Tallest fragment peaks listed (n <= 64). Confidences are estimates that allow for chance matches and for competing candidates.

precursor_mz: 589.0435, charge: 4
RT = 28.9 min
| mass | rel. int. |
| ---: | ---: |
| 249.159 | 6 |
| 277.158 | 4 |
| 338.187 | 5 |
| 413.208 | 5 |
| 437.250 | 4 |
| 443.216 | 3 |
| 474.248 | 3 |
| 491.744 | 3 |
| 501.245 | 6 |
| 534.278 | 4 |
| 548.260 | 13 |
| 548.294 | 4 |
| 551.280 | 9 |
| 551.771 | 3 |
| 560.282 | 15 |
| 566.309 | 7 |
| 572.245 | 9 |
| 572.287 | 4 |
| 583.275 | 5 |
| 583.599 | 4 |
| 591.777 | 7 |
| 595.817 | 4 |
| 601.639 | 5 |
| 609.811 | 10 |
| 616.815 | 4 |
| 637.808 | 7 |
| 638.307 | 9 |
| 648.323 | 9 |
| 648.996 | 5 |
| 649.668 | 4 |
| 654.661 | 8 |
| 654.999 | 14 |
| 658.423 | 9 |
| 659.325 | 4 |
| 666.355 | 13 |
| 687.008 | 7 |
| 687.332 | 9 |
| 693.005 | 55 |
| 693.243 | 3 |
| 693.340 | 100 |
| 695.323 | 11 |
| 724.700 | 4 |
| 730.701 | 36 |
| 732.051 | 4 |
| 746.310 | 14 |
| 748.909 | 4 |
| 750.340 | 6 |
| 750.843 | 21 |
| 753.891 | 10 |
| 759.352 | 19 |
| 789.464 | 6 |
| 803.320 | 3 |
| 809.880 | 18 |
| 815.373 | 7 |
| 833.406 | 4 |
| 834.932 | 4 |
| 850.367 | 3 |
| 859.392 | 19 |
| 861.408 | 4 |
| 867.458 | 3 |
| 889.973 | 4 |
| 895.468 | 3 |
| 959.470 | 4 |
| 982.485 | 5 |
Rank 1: YLDGNREPIISHVISMDHEK
Reliability: confident
Close rivals: none close
Modified residues: none
Chemical formula: C102H161N29O33S
Monoisotopic mass: 2352.1532 Da
Precursor mass error: -3.5 ppm
Measured neutral mass: 2352.145 Da
Order taken from the database: G4-I9, H12-V13, S15-D17, E19-K20
Annotated peaks:
- y3, 413.208
- y6, 746.310
- y7, 859.392
- y9²⁺, 548.260
- y10²⁺, 591.777
- y11²⁺, 648.323
- y17³⁺, 654.661
- y18³⁺, 693.005
- y19³⁺, 730.701
- b2, 277.158
- b18³⁺, 693.340
- y10-NH3²⁺, 583.275
- a2, 249.159
- ISHV internal, 437.250
- y17³⁺ iso1, 654.999

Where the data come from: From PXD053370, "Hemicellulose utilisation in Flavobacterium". The biological material was derived from Flavobacterium sp. F52. Sample conditions: strain: DSM2064 (UW101); material: whole cells; medium: minimal A medium with xyloglucan. Protein digestion was performed with trypsin. Instrument | Orbitrap Fusion.